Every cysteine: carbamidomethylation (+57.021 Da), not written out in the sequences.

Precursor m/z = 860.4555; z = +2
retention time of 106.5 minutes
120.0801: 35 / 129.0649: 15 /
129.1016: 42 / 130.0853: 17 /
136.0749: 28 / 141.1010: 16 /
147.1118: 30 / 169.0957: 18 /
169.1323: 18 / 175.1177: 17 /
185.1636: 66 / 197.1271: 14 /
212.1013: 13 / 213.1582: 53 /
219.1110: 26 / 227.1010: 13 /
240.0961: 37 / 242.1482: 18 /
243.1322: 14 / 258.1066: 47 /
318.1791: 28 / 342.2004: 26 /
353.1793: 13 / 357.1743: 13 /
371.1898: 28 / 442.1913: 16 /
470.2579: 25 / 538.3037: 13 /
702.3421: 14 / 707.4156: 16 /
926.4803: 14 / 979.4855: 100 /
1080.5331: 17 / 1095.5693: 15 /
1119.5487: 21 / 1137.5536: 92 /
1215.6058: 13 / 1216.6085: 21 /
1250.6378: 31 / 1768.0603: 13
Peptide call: VIEQLGTPSQEFLMK (0.99)
Theoretical neutral mass: 1718.8913 Da; Error: +3.0 ppm; Bond coverage: 8 of 14; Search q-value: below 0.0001; Protein match: Stress-activated protein kinase JNK (MAPK8, A0A671YDI0); Protein's organism: Sparus aurata; Neutral mass: 1718.896 Da
Annotated peaks:
* 979.4855 = y8
* 1137.5536 = y10
* 185.1636 = a2
* 213.1582 = b2
* 258.1066 = int. EQ
* 129.1016 = y1-H2O
* 240.0961 = int. EQ-H2O
* 120.0801 = immonium F
* 1250.6378 = y11
* 147.1118 = y1
* 371.1898 = int. IEQ
* 342.2004 = b3
* 470.2579 = b4
* 1119.5487 = y10-H2O
* 242.1482 = int. QL
* 130.0853 = y1-NH3
* 1080.5331 = y9
* 442.1913 = int. PSQE
* 702.3421 = int. PSQEFL
* 243.1322 = int. IE
* 538.3037 = y4
* 353.1793 = int. IEQ-H2O

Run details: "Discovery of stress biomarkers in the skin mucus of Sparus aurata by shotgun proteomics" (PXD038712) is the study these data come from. Taxonomy: Sparus aurata. The sample: material: skin mucus; treatment: repeated net-handling. Protease used: trypsin. The experiment used Q Exactive as its mass spectrometer.